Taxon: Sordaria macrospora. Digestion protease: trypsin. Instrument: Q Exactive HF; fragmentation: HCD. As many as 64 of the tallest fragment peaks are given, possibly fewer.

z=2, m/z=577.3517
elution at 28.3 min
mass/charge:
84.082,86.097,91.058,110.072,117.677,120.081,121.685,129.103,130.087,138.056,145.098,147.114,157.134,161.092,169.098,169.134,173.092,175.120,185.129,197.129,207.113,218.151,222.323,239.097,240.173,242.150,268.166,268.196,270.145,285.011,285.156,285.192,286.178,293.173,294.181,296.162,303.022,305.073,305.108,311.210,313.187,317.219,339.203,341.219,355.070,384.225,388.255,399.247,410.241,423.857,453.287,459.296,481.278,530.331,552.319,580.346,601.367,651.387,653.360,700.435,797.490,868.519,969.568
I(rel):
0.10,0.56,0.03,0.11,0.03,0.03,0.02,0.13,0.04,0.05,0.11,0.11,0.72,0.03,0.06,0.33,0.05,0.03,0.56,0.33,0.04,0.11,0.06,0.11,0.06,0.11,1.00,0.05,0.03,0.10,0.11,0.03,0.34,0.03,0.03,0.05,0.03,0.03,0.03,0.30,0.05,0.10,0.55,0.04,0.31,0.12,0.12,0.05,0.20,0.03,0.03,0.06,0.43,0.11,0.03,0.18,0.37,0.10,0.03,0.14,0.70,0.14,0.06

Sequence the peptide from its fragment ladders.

The precursor at m/z 577.3517, charge 2+, has a neutral mass of 1152.689 Da.

Reading the y ions from the C-terminus, with water plus a proton (19.018) as the start:
y1 147.114: +128.096 = K
y2 218.151: +71.037 = A
y3 317.219: +99.068 = V
y4 388.255: +71.036 = A
y5 459.296: +71.041 = A
y6 530.331: +71.035 = A
y7 601.367: +71.036 = A
y8 700.435: +99.068 = V
y9 797.490: +97.055 = P
y10 868.519: +71.029 = A
y11 969.568: +101.049 = T
Mass difference, last y ion to MH+: 184.13 = a gap that may be A + L/I (this step gives no order)

b ladder as read from the N-terminus, with a proton (1.007) as the base:
b2 185.129: +184.122 = a gap that may be A + L/I (this step gives no order)
b3 286.178: +101.049 = T

Putting the steps together: [gap 184.122]TAPVAAAAVAK. This is not a full sequence.

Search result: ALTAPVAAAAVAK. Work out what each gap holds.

184.122 Da is AL, whose residues add up to 184.121.
The peptide's calculated mass is 1152.687 Da.

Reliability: confident
Fragment ions: 147.114 [y1], 218.151 [y2], 317.219 [y3], 388.255 [y4], 459.296 [y5], 530.331 [y6], 601.367 [y7], 700.435 [y8], 797.490 [y9], 399.247 [y9++], 868.519 [y10], 969.568 [y11], 185.129 [b2], 286.178 [b3], 129.103 [y1-H2O], 130.087 [y1-NH3], 268.166 [b3-H2O], 339.203 [b4-H2O], 157.134 [a2], 145.098 [internal TA-CO], 169.098 [internal AP], 169.134 [internal PV-CO], 173.092 [internal TA], 197.129 [internal PV], 242.150 [internal VAA], 270.145 [internal TAP], 285.156 [internal AAAA], 313.187 [internal VAAA], 410.241 [internal PVAAA], 481.278 [internal PVAAAA], 84.082 [immonium K-NH3], 86.097 [immonium L/I]